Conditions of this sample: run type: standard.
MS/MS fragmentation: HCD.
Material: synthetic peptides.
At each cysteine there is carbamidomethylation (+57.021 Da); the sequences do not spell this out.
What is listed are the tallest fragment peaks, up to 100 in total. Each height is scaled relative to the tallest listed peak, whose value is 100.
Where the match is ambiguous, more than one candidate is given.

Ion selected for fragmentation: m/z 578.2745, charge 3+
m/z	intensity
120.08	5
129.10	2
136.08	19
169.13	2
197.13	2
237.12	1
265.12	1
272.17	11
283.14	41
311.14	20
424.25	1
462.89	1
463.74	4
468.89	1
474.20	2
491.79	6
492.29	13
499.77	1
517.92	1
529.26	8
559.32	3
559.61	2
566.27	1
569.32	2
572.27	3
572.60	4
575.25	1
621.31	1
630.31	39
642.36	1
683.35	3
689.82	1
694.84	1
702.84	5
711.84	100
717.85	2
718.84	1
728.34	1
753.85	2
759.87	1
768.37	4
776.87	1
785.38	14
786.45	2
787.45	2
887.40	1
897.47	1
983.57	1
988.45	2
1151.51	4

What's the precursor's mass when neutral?
Multiplying (m/z − 1.00728) by 3 gives a neutral mass of 1731.802 Da.

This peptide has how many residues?
It contains 15 residues.

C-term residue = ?
R, that is, arginine.

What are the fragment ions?
mz,ion
272.17,y_2
683.35,y_7
463.74,y_9^2+
630.31,y_12^2+
711.84,y_13^2+
785.38,y_14^2+
311.14,b_2
474.20,b_3
575.25,b_4
621.31,y_12-H2O^2+
702.84,y_13-H2O^2+
776.87,y_14-NH3^2+
283.14,a_2
572.27,prec-H2O^3+
572.60,prec-NH3^3+
237.12,int(YT-CO)
265.12,int(YT)
120.08,immonium F
136.08,immonium Y

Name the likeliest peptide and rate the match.
YFYTTMSRPGAGEPR - 0.99

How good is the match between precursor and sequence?
The error is -1.3 ppm relative to the theoretical m/z of 578.2752.

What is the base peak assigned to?
The peak at m/z 711.84 belongs to y_13^2+, i.e. the last 13 residues (YTTMSRPGAGEPR), charge 2+.

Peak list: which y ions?
y2, y7, y9, y12, y13 and y14.